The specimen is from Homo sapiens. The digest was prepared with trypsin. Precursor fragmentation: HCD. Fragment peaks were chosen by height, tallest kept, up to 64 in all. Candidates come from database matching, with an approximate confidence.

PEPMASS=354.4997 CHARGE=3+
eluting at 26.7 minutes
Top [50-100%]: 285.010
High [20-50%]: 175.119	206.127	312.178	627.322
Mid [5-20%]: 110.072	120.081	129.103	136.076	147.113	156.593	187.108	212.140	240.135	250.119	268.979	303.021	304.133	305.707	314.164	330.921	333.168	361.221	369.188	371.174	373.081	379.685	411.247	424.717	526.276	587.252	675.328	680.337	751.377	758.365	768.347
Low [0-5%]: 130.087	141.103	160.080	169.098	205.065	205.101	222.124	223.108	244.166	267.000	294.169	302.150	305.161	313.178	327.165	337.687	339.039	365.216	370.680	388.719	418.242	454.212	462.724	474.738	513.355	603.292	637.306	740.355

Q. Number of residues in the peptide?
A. Length: 9 residues.

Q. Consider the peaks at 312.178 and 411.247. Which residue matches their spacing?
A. Gap of 99.069 observed, consistent with residue mass 99.068 for valine (V).

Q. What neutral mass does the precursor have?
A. 1060.477 Da, which is the difference m/z − 1.00728 multiplied by 3.

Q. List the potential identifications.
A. M(+15.99)GVMTDVHR 99%

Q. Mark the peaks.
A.
| m/z | ion |
|---|---|
| 110.072 | Imm-H |
| 156.593 | y2++ |
| 175.119 | y1+ |
| 205.065 | b2+ |
| 206.127 | y3++ |
| 240.135 | b3-CH4SO+ |
| 294.169 | y2-H2O+ |
| 304.133 | b3+ |
| 305.161 | y5-H2O++ |
| 312.178 | y2+ |
| 314.164 | y5++ |
| 333.168 | prec-CH4SO+++ |
| 370.680 | y6-H2O++ |
| 371.174 | y6-NH3++ |
| 379.685 | y6++ |
| 411.247 | y3+ |
| 526.276 | y4+ |
| 587.252 | b6-CH4SO+ |
| 627.322 | y5+ |
| 740.355 | y6-H2O+ |
| 758.365 | y6+ |

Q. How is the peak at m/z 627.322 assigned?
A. The ion y5+ accounts for m/z 627.322: the last 5 residues (TDVHR), charge 1+.